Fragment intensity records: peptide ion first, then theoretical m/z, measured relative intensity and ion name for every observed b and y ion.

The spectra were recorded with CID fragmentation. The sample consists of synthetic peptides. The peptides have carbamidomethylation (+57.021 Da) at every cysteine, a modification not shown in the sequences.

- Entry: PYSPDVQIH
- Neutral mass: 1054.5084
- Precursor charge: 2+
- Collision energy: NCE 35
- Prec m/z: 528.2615
958.4629 : 7 <y8>, 900.4462 : 10 <b8>, 795.3995 : 100 <y7>, 787.3621 : 4 <b7>, 708.3675 : 70 <y6>, 659.3035 : 4 <b6>
611.3148 : 4 <y5>, 560.2351 : 6 <b5>, 496.2878 : 16 <y4>, 479.7351 : 3 <y8++>, 445.2082 : 1 <b4>, 398.2034 : 7 <y7++>
397.2194 : 6 <y3>, 354.6874 : 3 <y6++>, 348.1554 : 44 <b3>, 269.1608 : 7 <y2>, 261.1234 : 38 <b2>, 156.0768 : 4 <y1>
END

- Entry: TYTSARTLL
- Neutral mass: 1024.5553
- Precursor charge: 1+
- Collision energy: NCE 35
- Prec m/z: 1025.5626
924.5149 : 15 <y8>, 894.4680 : 78 <b8>, 781.3839 : 40 <b7>, 761.4516 : 20 <y7>, 680.3362 : 100 <b6>, 660.4039 : 16 <y6>
573.3719 : 30 <y5>, 524.2351 : 9 <b5>, 502.3347 : 10 <y4>, 453.1980 : 6 <b4>, 366.1660 : 7 <b3>
END

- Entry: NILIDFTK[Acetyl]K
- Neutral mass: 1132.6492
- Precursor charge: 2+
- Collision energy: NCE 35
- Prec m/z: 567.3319
987.5510 : 4 <b8>, 906.5295 : 100 <y7>, 817.4454 : 2 <b7>, 793.4454 : 55 <y6>, 716.3978 : 2 <b6>, 680.3614 : 40 <y5>
510.3104 : 2 <y8++>, 454.3024 : 23 <b4>, 418.2660 : 5 <y3>, 341.2183 : 36 <b3>, 317.2183 : 3 <y2>, 228.1343 : 25 <b2>
END

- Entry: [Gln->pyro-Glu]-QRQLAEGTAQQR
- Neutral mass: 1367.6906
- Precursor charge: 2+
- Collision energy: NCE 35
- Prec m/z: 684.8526
1194.5862 : 18 <b11>, 1101.5647 : 28 <y10>, 1066.5276 : 22 <b10>, 973.5061 : 19 <y9>, 938.4690 : 18 <b9>, 867.4319 : 12 <b8>
860.4221 : 42 <y8>, 789.3849 : 36 <y7>, 766.3842 : 7 <b7>, 709.3628 : 57 <b6>, 660.3423 : 100 <y6>, 603.3209 : 7 <y5>
597.7968 : 1 <b11++>, 580.3202 : 24 <b5>, 509.2831 : 10 <b4>, 502.2732 : 11 <y4>, 469.7382 : 2 <b9++>, 431.2361 : 6 <y3>
396.1990 : 10 <b3>, 303.1775 : 4 <y2>, 268.1404 : 24 <b2>
END

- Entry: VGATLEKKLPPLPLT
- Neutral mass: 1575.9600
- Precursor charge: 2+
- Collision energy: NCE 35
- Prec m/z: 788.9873
1248.7926 : 25 <y11>, 1247.7722 : 41 <b12>, 1135.7085 : 12 <y10>, 1134.6881 : 1 <b11>, 1037.6354 : 5 <b10>, 1006.6660 : 19 <y9>
940.5826 : 80 <b9>, 878.5710 : 13 <y8>, 827.4985 : 12 <b8>, 750.4760 : 7 <y7>, 739.4531 : 6 <y14++>, 729.4581 : 42 <b14++>
710.9423 : 5 <y13++>, 699.4036 : 6 <b7>, 675.4238 : 9 <y12++>, 672.9161 : 7 <b13++>, 637.3920 : 100 <y6>, 624.8999 : 8 <y11++>
624.3897 : 10 <b12++>, 571.3086 : 4 <b6>, 567.8477 : 3 <b11++>, 540.3392 : 3 <y5>, 519.3213 : 1 <b10++>, 503.8366 : 2 <y9++>
443.2864 : 2 <y4>, 442.2660 : 2 <b5>, 414.2529 : 2 <b8++>, 330.2024 : 12 <y3>, 329.1819 : 1 <b4>
END

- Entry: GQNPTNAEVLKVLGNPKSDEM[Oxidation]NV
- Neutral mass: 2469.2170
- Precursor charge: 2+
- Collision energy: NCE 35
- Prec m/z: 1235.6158
1963.0243 : 8 <b19>, 1858.9579 : 8 <y17>, 1787.9208 : 4 <y16>, 1760.9653 : 25 <b17>, 1658.8782 : 17 <y15>, 1559.8098 : 21 <y14>
1535.8176 : 79 <b15>, 1446.7257 : 21 <y13>, 1421.7747 : 8 <b14>, 1364.7533 : 58 <b13>, 1318.6307 : 25 <y12>, 1251.6692 : 25 <b12>
1219.5624 : 33 <y11>, 1177.0763 : 12 <b22++>, 1152.6007 : 4 <b11>, 1143.0757 : 38 <y21++>, 1120.0548 : 4 <b21++>, 1106.4783 : 67 <y10>
1086.0543 : 100 <y20++>, 1049.4568 : 17 <y9>, 1046.5371 : 33 <b20++>, 1024.5059 : 21 <b10>, 987.0040 : 8 <y18++>, 982.0158 : 46 <b19++>
935.4139 : 92 <y8>, 924.5023 : 12 <b18++>, 911.4218 : 12 <b9>, 894.4641 : 17 <y16++>, 812.3533 : 4 <b8>, 710.2662 : 8 <y6>
612.2736 : 4 <b6>
END

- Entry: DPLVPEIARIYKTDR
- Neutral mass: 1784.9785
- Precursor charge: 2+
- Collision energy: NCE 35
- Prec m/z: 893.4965
1611.8740 : 2 <b14>, 1496.8472 : 4 <b13>, 835.9830 : 100 <y14++>, 787.4567 : 2 <y13++>, 681.3804 : 1 <y11++>
END

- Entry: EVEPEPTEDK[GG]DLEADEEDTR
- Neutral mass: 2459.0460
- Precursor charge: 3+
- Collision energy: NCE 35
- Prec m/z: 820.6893
1383.5911 : 1 <b11>, 1268.5641 : 6 <b10>, 1192.4965 : 3 <y10>, 1116.4747 : 27 <y18++>, 1092.9506 : 13 <b18++>, 1077.4695 : 4 <y9>
1051.9535 : 100 <y17++>, 1035.4371 : 1 <b17++>, 1026.4263 : 3 <b9>, 1003.4271 : 6 <y16++>, 964.3854 : 22 <y8>, 938.9058 : 98 <y15++>
911.3993 : 4 <b8>, 906.3945 : 2 <b15++>, 890.3794 : 2 <y14++>, 848.8810 : 3 <b14++>, 839.8555 : 3 <y13++>, 835.3428 : 36 <y7>
782.3567 : 4 <b7>, 775.3343 : 9 <y12++>, 764.3057 : 30 <y6>, 748.8412 : 2 <b12++>, 717.8208 : 5 <y11++>, 692.2991 : 1 <b11++>
681.3090 : 3 <b6>, 649.2787 : 17 <y5>, 634.7857 : 9 <b10++>, 584.2562 : 3 <b5>, 539.2384 : 4 <y9++>, 520.2361 : 9 <y4>
482.6964 : 4 <y8++>, 455.2137 : 2 <b4>, 391.1936 : 3 <y3>, 358.1609 : 9 <b3>, 276.1666 : 10 <y2>
END

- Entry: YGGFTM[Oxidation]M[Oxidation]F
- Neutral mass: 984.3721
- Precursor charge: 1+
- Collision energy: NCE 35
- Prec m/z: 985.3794
822.3161 : 15 <y7>, 820.3004 : 99 <b7>, 765.2946 : 56 <y6>, 708.2731 : 26 <y5>, 673.2650 : 73 <b6>, 561.2047 : 100 <y4>
526.2296 : 14 <b5>, 460.1570 : 83 <y3>, 425.1819 : 5 <b4>, 313.1216 : 29 <y2>, 278.1135 : 1 <b3>
END

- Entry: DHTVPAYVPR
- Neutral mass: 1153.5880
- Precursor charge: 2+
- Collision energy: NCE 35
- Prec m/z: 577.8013
980.4836 : 6 <b9>, 902.5094 : 20 <y8>, 883.4308 : 8 <b8>, 801.4617 : 27 <y7>, 784.3624 : 5 <b7>, 702.3933 : 100 <y6>
621.2991 : 8 <b6>, 605.3406 : 7 <y5>, 550.2620 : 19 <b5>, 534.3035 : 21 <y4>, 520.2878 : 48 <y9++>, 453.2092 : 28 <b4>
451.7584 : 14 <y8++>, 442.2191 : 10 <b8++>, 401.2345 : 4 <y7++>, 392.6848 : 3 <b7++>, 371.2401 : 7 <y3>, 354.1408 : 11 <b3>
351.7003 : 2 <y6++>, 311.1532 : 2 <b6++>, 303.1739 : 3 <y5++>, 275.6346 : 1 <b5++>, 272.1717 : 13 <y2>, 253.0931 : 16 <b2>
175.1190 : 8 <y1>
END